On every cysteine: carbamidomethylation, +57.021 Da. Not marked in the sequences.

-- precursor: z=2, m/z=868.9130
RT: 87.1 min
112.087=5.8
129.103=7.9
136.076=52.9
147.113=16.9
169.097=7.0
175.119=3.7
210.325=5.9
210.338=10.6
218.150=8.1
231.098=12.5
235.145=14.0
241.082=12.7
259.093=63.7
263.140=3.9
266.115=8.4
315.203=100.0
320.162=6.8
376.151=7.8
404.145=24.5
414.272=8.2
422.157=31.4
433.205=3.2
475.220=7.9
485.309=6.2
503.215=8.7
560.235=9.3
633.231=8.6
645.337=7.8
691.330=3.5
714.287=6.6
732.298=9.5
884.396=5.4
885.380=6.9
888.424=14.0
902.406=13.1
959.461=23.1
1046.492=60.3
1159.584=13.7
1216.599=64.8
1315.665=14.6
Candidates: {"EEYVGLSAN[+0.9840]QCAVPAK": "55%", "EEYVGLSANQ[+0.9840]CAVPAK": "45%"}
Same sequence; the site is what is uncertain.
Measured neutral mass: 1735.811 Da
Annotated peaks under the best match: 147.113 [y1], 218.150 [y2], 315.203 [y3], 414.272 [y4], 485.309 [y5], 645.337 [y6], 888.424 [y8], 959.461 [y9], 1046.492 [y10], 1159.584 [y11], 1216.599 [y12], 1315.665 [y13], 259.093 [b2], 422.157 [b3], 691.330 [b6], 129.103 [y1-H2O], 241.082 [b2-H2O], 404.145 [b3-H2O], 503.215 [b4-H2O], 560.235 [b5-H2O], 231.098 [a2], 169.097 [int PA], 235.145 [int YV-CO], 263.140 [int YV], 320.162 [int YVG], 136.076 [immonium Y]

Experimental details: The sample was obtained from Homo sapiens. Experimental condition: material: stimulated saliva; extract: LysC and trypsin digest; method: nano-LC C18 reversed phase, Q Exactive HF, top12 DDA HCD. Fragmentation = HCD.